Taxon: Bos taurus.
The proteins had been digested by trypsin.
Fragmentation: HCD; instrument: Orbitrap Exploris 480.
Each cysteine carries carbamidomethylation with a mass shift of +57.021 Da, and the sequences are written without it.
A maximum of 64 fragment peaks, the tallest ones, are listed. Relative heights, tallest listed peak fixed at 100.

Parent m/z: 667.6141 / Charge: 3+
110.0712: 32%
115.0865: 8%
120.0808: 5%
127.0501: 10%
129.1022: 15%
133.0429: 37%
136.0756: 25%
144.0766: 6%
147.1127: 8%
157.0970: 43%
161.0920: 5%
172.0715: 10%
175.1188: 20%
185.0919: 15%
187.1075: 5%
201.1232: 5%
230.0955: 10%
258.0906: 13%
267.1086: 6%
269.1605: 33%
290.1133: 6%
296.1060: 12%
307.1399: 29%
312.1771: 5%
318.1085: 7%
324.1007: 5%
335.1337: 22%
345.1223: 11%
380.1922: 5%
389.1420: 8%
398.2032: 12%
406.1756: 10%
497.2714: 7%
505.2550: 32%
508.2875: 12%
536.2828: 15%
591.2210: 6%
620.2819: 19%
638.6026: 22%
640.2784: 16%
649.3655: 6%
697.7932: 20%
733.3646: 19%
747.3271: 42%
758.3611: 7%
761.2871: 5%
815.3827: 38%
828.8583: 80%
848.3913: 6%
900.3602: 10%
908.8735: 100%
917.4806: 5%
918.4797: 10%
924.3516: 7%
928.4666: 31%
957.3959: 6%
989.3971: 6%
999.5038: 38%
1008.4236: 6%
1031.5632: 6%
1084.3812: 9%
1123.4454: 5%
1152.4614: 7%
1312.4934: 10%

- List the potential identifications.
  SPCYVDRDCDLDVACR 0.99

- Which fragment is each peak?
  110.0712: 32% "none"
115.0865: 8% "none"
120.0808: 5% "none"
127.0501: 10% "none"
129.1022: 15% "none"
133.0429: 37% "imm(C(cam))"
136.0756: 25% "imm(Y)"
144.0766: 6% "none"
147.1127: 8% "none"
157.0970: 43% "a2"
161.0920: 5% "none"
172.0715: 10% "none"
175.1188: 20% "y1"
185.0919: 15% "b2"
187.1075: 5% "none"
201.1232: 5% "none"
230.0955: 10% "int(PC-28)"
258.0906: 13% "int(PC)"
267.1086: 6% "none"
269.1605: 33% "none"
290.1133: 6% "none"
296.1060: 12% "int(CY-28)"
307.1399: 29% "none"
312.1771: 5% "none"
318.1085: 7% "none"
324.1007: 5% "int(CY)"
335.1337: 22% "none"
345.1223: 11% "b3"
380.1922: 5% "none"
389.1420: 8% "none"
398.2032: 12% "none"
406.1756: 10% "none"
497.2714: 7% "none"
505.2550: 32% "y4"
508.2875: 12% "none"
536.2828: 15% "none"
591.2210: 6% "none"
620.2819: 19% "y5"
638.6026: 22% "y15^3"
640.2784: 16% "y10^2"
649.3655: 6% "none"
697.7932: 20% "y11^2"
733.3646: 19% "y6"
747.3271: 42% "y12^2"
758.3611: 7% "none"
761.2871: 5% "none"
815.3827: 38% "none"
828.8583: 80% "y13^2"
848.3913: 6% "y7"
900.3602: 10% "y14-17^2"
908.8735: 100% "y14^2"
917.4806: 5% "none"
918.4797: 10% "none"
924.3516: 7% "none"
928.4666: 31% "none"
957.3959: 6% "y15^2"
989.3971: 6% "none"
999.5038: 38% "none"
1008.4236: 6% "y8"
1031.5632: 6% "none"
1084.3812: 9% "none"
1123.4454: 5% "y9"
1152.4614: 7% "none"
1312.4934: 10% "none"